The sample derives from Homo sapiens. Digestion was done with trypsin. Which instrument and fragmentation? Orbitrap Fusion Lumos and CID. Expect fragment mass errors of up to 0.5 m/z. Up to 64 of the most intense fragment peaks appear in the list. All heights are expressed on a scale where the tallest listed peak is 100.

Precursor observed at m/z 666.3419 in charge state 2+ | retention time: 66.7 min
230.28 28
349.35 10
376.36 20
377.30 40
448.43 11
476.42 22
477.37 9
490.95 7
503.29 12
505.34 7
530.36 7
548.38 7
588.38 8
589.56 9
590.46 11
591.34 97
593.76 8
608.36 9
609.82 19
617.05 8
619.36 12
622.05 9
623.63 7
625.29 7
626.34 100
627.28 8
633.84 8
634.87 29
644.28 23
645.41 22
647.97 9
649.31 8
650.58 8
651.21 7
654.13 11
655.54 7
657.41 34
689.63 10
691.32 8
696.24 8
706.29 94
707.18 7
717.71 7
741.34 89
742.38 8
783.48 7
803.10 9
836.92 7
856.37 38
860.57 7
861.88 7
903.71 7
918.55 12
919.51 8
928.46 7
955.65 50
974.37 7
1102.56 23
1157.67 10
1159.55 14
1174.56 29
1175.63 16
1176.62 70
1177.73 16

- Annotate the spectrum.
  a(1): 349.35
y(1): 376.36
b(1): 377.30
a(2): 448.43
b(2): 476.42
y(2): 477.37
b(3): 591.34
y(3)-H2O: 608.36
y(3): 626.34
y(3) M+1: 627.28
parent-H2O++: 657.41
b(4): 706.29
b(4) M+1: 707.18
y(4): 741.34
y(4) M+1: 742.38
y(5): 856.37
a(6): 928.46
y(6): 955.65

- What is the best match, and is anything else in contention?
  (tmt)-FVDDC(mmts)TK(tmt) (prob. 0.99)

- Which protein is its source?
  Protein mono-ADP-ribosyltransferase PARP14 (PARP14, Q460N5), residues 204 to 210.

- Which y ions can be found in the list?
  y1, y2, y3, y4, y5 and y6.

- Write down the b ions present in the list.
  b1, b2, b3 and b4.

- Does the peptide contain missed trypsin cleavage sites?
  No missed sites.